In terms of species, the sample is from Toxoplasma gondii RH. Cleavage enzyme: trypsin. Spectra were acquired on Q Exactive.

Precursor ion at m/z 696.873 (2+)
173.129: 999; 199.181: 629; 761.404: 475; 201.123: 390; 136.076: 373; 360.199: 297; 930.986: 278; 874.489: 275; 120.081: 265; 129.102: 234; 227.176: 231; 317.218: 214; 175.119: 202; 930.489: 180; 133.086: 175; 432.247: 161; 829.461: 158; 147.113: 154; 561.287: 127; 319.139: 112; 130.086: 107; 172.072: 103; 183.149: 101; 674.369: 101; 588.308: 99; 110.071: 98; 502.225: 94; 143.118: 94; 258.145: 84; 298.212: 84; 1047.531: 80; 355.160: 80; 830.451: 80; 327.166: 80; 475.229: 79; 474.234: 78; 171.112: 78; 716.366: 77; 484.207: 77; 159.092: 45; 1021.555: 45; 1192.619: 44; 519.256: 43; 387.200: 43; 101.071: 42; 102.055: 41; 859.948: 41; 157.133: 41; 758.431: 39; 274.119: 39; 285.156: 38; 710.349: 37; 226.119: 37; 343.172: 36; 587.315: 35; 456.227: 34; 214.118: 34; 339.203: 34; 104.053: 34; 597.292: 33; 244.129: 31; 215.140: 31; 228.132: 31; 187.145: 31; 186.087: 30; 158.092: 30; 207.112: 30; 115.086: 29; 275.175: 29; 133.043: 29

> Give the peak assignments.
mz,ion
102.055,imm(E)
120.081,imm(F)
129.102,y1-H2O
130.086,y1-NH3
143.118,internal-LG-CO
147.113,y1
171.112,internal-LG
172.072,internal-GN
173.129,a2
201.123,b2
258.145,b3
285.156,internal-LGN
317.218,y3
319.139,internal-GNF
355.160,b4-NH3
432.247,y4
502.225,b5-NH3
519.256,b5
561.287,y5
588.308,y11-NH3(2+)
674.369,y6
761.404,y7
874.489,y8
1021.555,y9
1192.619,y11

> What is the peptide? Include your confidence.
- SLGNFISIEDGIK (0.99)

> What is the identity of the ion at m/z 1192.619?
m/z 1192.619 is assigned as y11, that is, the last 11 residues (GNFISIEDGIK), charge 1+.

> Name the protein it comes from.
leucine--tRNA ligase (TGVEG_292080, V4ZJI5), residues 896 to 908; it is shared, with other genes numbering 1.

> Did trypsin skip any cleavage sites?
No site was missed.

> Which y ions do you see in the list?
y1, y3, y4, y5, y6, y7, y8, y9 and y11.